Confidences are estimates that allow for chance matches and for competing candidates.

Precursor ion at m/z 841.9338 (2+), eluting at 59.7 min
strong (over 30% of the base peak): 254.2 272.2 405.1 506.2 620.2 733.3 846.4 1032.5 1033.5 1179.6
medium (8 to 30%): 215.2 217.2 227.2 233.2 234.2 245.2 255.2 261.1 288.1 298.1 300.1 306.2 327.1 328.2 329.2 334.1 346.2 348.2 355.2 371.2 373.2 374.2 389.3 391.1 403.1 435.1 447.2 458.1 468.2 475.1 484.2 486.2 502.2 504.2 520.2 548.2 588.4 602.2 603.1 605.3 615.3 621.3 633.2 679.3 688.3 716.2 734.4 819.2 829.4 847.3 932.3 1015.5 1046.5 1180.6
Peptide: GTIMTFWLINTGNSK [0.99]
Modifications: none
Formula: C76H119N19O22S
Error: +1.9 ppm
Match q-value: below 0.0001
Source protein: Uncharacterized protein YybN (yybN, P37490)
Taxon: Bacillus subtilis
Observed mass: 1681.853 Da
Order not shown by the fragments: G1-I3, N13-K15
Peak identities: b3-H2O = 254.2, b3 = 272.2, y3 = 348.2, b4 = 403.1, y4 = 405.1, b5-H2O = 486.2, b5 = 504.2, y5 = 506.2, y6 = 620.2, y6 isotope = 621.3, b6-H2O = 633.2, y7 = 733.3, y7 isotope = 734.4, y8-NH3 = 829.4, y8 = 846.4, y8 isotope = 847.3, y9-NH3 = 1015.5, y9 = 1032.5, y9 isotope = 1033.5, y10 = 1179.6, y10 isotope = 1180.6

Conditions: Sample source (organism): Bacillus subtilis subsp. subtilis NCIB 3610 = ATCC 6051 = DSM 10. Experimental condition: strain: NCIB 3610; material: pellicle biofilm cells; time: 28 h. Proteins were cut into peptides with trypsin. The technique used to fragment the peptides was HCD. Fragment m/z values are accurate only to about 0.5.